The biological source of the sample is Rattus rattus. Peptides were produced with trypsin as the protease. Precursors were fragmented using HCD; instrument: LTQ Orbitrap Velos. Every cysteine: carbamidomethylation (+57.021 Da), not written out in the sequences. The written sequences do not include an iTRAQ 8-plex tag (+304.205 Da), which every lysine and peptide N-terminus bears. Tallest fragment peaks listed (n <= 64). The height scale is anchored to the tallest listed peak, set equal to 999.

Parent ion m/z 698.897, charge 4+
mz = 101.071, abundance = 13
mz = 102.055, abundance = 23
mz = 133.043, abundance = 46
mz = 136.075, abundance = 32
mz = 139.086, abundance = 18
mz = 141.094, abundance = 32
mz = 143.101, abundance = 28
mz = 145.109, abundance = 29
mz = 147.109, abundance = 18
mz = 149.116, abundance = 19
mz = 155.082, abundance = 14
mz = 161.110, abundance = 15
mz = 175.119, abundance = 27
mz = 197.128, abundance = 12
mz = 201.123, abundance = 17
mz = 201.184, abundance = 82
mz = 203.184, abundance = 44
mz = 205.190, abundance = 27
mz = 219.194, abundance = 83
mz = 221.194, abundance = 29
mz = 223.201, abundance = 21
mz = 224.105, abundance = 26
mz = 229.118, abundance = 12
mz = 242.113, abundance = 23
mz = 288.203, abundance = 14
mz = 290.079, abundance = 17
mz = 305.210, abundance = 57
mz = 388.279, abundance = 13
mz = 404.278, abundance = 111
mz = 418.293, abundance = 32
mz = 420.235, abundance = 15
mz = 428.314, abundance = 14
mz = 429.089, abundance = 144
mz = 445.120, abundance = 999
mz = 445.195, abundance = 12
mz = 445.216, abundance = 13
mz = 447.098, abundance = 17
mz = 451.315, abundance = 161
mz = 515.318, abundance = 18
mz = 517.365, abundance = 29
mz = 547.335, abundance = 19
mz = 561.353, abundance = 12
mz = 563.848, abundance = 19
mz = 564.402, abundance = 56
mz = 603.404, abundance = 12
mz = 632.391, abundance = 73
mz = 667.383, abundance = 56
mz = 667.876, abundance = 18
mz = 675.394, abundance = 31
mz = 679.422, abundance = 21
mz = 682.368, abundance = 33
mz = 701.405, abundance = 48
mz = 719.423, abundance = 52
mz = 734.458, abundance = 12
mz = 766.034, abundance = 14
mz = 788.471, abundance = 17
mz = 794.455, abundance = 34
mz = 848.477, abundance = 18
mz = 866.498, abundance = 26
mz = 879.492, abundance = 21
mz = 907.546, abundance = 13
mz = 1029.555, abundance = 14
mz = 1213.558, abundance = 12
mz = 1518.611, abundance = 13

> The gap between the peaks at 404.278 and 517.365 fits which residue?
The gap is 113.087, which matches leucine or isoleucine (L/I), residue mass 113.084.

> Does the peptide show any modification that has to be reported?
Modifications to report: none.

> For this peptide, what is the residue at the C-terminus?
K, that is, lysine.

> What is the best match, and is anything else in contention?
VLDSFCEGLKQLDDLK [99%]

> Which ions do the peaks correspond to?
* 101.071 = imm Q
* 102.055 = imm E
* 133.043 = imm C(cam)
* 305.210 = whole tag
* 404.278 = b1+
* 451.315 = y1+
* 517.365 = b2+
* 564.402 = y2+
* 603.404 = int. GLK
* 632.391 = b3+
* 679.422 = y3+
* 701.405 = b4-H2O+
* 719.423 = b4+
* 734.458 = y7++
* 794.455 = y4+
* 848.477 = b5-H2O+
* 866.498 = b5+
* 879.492 = b10++
* 907.546 = y5+

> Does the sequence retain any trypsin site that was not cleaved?
1 left uncut: after K10.

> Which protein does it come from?
Hemoglobin fetal subunit beta (P02081, Bos taurus), residues 66 to 81.